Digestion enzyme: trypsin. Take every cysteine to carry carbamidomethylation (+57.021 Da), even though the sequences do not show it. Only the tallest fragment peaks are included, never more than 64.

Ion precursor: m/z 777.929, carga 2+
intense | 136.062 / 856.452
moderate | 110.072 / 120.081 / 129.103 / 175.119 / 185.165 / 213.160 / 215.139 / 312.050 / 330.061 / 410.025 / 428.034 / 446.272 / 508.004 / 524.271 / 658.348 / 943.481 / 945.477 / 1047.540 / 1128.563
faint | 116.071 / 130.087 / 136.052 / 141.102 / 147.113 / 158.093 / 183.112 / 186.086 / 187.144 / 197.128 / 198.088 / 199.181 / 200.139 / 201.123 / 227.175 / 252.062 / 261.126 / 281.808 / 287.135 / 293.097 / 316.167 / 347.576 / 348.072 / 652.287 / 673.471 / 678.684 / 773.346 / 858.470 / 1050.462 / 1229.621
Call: VLLTGQSPTPDLSAR (very strong, 99%)
Mods: none
Monoisotopic mass: 1553.8413 Da
Share of listed intensity explained: 34%
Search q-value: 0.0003
Measured neutral mass: 1553.843 Da
Order not fixed by the main ion series: V1-L2, G5-Q6, P8-T9, P10-D11, L12-A14
Fragment assignments: y8 (856.452); y9 (943.481); b2 (213.160); y4 (446.272); a2 (185.165); y1 (175.119); internal PTPDL (524.271); y11 (1128.563); y6 (658.348); y12 (1229.621); internal TGQ (287.135); y1-17 (158.093)